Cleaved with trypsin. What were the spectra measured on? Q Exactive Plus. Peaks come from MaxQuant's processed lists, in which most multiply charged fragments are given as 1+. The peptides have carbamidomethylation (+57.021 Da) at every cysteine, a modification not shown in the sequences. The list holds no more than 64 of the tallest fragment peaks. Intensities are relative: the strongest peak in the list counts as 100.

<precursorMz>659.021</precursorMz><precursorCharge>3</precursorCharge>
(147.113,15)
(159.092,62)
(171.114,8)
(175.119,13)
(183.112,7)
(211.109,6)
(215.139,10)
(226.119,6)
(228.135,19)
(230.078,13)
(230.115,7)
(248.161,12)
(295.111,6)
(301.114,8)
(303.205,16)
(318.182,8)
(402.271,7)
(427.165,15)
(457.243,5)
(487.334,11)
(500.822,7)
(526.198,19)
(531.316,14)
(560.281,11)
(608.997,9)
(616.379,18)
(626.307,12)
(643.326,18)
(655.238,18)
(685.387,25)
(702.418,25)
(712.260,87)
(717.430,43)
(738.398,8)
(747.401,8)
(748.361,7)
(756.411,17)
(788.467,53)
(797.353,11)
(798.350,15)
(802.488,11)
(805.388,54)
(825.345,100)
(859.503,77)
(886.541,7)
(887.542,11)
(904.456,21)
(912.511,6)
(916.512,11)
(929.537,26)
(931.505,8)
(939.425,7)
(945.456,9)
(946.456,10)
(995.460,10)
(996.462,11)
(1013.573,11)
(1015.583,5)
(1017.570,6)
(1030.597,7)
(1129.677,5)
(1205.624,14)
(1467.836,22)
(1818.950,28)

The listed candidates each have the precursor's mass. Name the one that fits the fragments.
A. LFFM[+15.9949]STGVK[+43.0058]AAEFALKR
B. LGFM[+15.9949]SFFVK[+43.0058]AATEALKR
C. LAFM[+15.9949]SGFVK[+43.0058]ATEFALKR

Option: B; peptide: LGFM[+15.9949]SFFVK[+43.0058]AATEALKR.

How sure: probable, 90%
Fragment assignments: 175.119 y1, 487.334 y4, 616.379 y5, 717.430 y6, 788.467 y7, 859.503 y8, 1030.597 y9, 1129.677 y10, 171.114 b2, 318.182 b3, 945.456 b8, 1013.573 y9-NH3, 946.456 b8 isotope